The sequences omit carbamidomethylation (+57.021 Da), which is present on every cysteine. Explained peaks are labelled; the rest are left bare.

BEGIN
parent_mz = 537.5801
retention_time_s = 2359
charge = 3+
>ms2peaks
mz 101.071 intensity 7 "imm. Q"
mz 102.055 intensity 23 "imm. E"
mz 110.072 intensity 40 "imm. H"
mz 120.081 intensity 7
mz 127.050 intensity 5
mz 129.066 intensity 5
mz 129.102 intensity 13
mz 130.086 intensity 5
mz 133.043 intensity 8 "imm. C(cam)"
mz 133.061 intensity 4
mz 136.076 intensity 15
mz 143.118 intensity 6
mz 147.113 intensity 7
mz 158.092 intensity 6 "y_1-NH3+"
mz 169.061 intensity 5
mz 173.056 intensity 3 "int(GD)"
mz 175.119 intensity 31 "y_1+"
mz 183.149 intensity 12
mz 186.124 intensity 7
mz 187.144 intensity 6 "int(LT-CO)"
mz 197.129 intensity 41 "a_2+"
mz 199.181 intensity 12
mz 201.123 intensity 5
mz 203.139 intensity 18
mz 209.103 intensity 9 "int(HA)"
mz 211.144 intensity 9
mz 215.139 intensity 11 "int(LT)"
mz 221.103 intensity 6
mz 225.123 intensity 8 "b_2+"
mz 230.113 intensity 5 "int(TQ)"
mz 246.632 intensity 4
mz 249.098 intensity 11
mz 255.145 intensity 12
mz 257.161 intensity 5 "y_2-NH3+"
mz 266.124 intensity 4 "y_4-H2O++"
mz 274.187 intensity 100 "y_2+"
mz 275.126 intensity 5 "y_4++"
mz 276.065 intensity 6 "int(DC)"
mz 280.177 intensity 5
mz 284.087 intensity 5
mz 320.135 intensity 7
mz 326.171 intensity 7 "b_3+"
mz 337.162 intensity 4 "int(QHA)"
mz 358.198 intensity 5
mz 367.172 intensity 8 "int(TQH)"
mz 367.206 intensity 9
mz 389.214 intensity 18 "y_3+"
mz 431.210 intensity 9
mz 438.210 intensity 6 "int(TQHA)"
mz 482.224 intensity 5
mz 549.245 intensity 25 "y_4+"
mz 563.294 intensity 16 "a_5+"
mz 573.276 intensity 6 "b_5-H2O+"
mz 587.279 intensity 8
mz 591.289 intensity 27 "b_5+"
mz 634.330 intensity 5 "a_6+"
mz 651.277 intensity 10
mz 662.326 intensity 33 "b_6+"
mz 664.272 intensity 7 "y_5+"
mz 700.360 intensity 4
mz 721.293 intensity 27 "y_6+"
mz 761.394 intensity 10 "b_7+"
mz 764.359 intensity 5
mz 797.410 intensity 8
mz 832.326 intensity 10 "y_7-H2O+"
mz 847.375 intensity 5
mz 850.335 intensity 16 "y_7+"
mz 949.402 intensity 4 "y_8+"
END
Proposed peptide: [-17.0265]-QLTQHAVEGDCDVR
Certainty: 99%
Modifications: cyclisation to pyroglutamate on the N-terminus | Molecular formula: C65H103N21O25S | Calculated monoisotopic mass: 1609.7155 Da | Protein match: Alpha-2-HS-glycoprotein (AHSG, A0A5F5Q0V8) | Residues: 103-116 | Precursor neutral mass: 1609.718 Da | Residues whose order the peaks leave open: Q1-L2, Q4-H5

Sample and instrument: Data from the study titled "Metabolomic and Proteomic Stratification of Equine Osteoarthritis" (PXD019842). Source organism: Equus caballus. Sample conditions: material: synovial fluid; extract: ProteoMiner depleted. Proteins were cut into peptides with trypsin. The measurements were made on Q Exactive.